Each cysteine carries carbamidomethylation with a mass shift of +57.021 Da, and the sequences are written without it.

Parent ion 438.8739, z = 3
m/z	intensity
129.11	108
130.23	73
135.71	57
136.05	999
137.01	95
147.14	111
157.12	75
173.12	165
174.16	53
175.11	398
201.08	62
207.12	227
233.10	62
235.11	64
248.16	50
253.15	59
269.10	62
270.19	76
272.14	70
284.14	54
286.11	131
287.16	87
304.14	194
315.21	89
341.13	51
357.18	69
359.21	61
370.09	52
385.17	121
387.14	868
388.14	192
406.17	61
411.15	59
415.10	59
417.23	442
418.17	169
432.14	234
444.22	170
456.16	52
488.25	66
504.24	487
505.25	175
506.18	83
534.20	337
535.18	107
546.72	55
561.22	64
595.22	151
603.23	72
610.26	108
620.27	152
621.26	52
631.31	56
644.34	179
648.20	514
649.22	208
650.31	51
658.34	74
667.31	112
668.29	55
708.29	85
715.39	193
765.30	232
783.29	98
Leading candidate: RDDFNYSLER [almost certain]
Mods: none; Molecular formula: C56H83N17O20; Monoisotopic mass: 1313.6000 Da; Mass error: -0.1 ppm; Bond coverage: 8 of 9; Taxon: Trichodesmium erythraeum; Neutral mass: 1313.600 Da
Fragment matches: 129.11 = a1, 136.05 = immonium Y, 157.12 = y1-H2O, 175.11 = y1, 272.14 = b2, 286.11 = y2-H2O, 304.14 = y2, 359.21 = a3, 370.09 = b3-NH3, 387.14 = b3, 388.14 = b3 13C, 406.17 = b6²⁺, 417.23 = y3, 418.17 = y3 13C, 504.24 = y4, 505.25 = y4 13C, 534.20 = b4, 535.18 = b4 13C, 648.20 = b5, 649.22 = b5 13C, 667.31 = y5, 668.29 = y5 13C

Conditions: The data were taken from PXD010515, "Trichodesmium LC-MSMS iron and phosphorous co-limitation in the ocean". The sample was obtained from Trichodesmium erythraeum IMS101. The sample: strain: IMS101. Digested with trypsin. For these measurements the instrument was Orbitrap Fusion. Fragments were measured at unit resolution, so match them within 0.5 m/z.